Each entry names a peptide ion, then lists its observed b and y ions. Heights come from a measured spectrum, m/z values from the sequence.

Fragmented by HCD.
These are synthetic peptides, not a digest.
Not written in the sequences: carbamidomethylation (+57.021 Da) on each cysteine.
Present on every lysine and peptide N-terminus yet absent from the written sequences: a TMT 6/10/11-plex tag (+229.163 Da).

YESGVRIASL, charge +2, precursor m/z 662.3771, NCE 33
(931.521,380) y9
(802.478,559) y8
(765.398,250) b5
(715.446,120) y7
(666.330,420) b4
(658.425,40) y6
(609.308,180) b3
(596.830,639) b9++
(559.356,60) y5
(553.314,420) b8++
(522.276,609) b2
(517.795,220) b7++
(461.253,999) b6++
(393.234,460) b1
(290.171,100) y3
(219.134,470) y2
(132.102,140) y1

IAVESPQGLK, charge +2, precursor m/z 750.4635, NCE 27
(1157.673,250) y9
(1124.651,90) b9
(1086.636,130) y8
(1011.567,40) b8
(987.567,250) y7
(954.546,60) b7
(858.525,390) y6
(771.493,579) y5
(729.434,569) b5
(674.440,50) y4
(642.402,709) b4
(579.340,20) y9++
(546.381,220) y3
(513.360,649) b3
(489.360,90) y2
(429.766,20) y6++
(414.291,659) b2
(386.250,30) y5++
(376.276,629) y1
(343.254,999) b1

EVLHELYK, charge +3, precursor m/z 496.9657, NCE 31
(918.525,20) y5
(837.467,30) b5
(781.466,300) y4
(708.424,100) b4
(652.423,509) y3
(571.365,809) b3
(557.311,30) b7++
(539.339,749) y2
(475.779,240) b6++
(459.766,100) y5++
(458.281,180) b2
(419.237,999) b5++
(376.276,310) y1
(359.213,40) b1
(354.716,779) b4++
(270.173,40) y2++

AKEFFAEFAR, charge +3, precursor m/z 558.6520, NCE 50
(1081.645,10) b5
(1016.484,30) y8
(934.576,20) b4
(887.441,70) y7
(787.508,30) b3
(740.373,50) y6
(641.366,30) b7++
(593.304,100) y5
(576.845,140) b6++
(541.326,300) b5++
(522.267,50) y4
(467.792,480) b4++
(444.224,10) y7++
(394.258,500) b3++
(393.224,320) y3
(329.736,70) b2++
(301.207,180) b1
(246.156,100) y2
(175.119,999) y1